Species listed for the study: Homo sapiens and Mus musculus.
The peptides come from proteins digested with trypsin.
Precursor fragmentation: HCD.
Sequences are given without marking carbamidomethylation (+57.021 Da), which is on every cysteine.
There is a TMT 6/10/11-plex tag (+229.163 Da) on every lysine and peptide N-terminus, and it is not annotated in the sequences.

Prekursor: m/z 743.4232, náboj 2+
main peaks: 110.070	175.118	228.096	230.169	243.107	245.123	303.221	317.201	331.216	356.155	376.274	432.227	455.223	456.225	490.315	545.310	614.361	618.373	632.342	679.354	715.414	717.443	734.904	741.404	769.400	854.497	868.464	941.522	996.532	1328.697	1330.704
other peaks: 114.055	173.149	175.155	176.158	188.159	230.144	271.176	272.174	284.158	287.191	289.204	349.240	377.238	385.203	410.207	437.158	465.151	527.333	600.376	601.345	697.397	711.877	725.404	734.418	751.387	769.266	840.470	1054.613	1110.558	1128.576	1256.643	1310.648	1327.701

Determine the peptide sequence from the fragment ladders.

Precursor record: m/z 743.4232 | charge 2+ | neutral mass 1484.832 Da.

y ions in order from the C-terminus, measured from water plus a proton (19.018):
y1 376.274: +357.256 = K(+229.16)
y2 490.315: +114.041 = N
y3 618.373: +128.058 = Q
y4 717.443: +99.070 = V
y5 854.497: +137.054 = H
y6 941.522: +87.025 = S
y7 1054.613: +113.091 = L/I
Remaining mass between the last y ion and MH+: 431.23 = tentatively A + M, or D + S, after taking off the terminal +229.16, order unknown

The b ladder begins at 1.007 (a proton) and is read from the N-terminus:
b1 317.201: +316.194 = S with the terminal +229.16
b2 432.227: +115.026 = D
b3 545.310: +113.083 = L/I
b4 632.342: +87.032 = S
b5 769.400: +137.058 = H
b6 868.464: +99.064 = V
b7 996.532: +128.068 = Q
b8 1110.558: +114.026 = N
From the final b ion to the whole peptide (MH+ minus water): 357.27 = K(+229.16)

The sequence assigned to this spectrum is SDLSHVQNK, and its computed mass is 1484.835 Da. The steps do not tell L from I, so the letters chosen there are not shown by the ladders.

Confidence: confident
Peak assignments: 376.274 y1, 490.315 y2, 618.373 y3, 717.443 y4, 854.497 y5, 941.522 y6, 1054.613 y7, 317.201 b1, 432.227 b2, 545.310 b3, 632.342 b4, 769.400 b5, 385.203 b5^2, 868.464 b6, 996.532 b7, 1110.558 b8, 601.345 y3-NH3, 751.387 b5-H2O, 289.204 a1, 741.404 a5, 840.470 a6, 734.418 precursor-H2O^2, 734.904 precursor-NH3^2, 243.107 int(QN), 110.070 Imm-H, 230.169 intact tag